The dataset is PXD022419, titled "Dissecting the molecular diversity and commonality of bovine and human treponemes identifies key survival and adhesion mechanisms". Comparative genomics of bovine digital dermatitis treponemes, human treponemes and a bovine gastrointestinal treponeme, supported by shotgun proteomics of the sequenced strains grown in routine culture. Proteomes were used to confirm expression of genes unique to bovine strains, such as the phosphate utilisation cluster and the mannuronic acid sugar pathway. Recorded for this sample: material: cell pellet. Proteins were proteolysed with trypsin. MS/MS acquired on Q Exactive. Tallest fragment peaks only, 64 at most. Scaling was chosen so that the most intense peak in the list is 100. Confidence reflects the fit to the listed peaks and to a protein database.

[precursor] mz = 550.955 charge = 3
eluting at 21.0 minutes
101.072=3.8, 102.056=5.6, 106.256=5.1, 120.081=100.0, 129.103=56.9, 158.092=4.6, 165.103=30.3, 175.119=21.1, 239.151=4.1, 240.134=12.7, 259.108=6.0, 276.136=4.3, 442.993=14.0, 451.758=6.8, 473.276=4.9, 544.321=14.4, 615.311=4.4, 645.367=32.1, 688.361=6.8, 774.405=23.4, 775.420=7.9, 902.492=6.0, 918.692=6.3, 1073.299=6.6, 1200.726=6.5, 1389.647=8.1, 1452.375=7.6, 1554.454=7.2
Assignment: FQKESEKETANLAR, probability 99%
Chemical formula: C70H115N21O25
Share of listed intensity explained: 58%
Source protein: Valine--tRNA ligase (valS, A0A0B7H1N8)
Residues: 843-856
Measured neutral mass: 1649.843 Da
Stretches of unproven order: F1-Q2, K3-E6, N11-A13
Peak identities: 120.081 [immonium F]; 645.367 [y6]; 774.405 [y7]; 175.119 [y1]; 544.321 [y5]; 451.758 [y8^2]; 688.361 [y12^2]; 259.108 [b2-17]; 902.492 [y8]; 102.056 [immonium E]; 473.276 [y4]; 158.092 [y1-17]; 615.311 [y11-18^2]; 276.136 [b2]; 101.072 [immonium Q]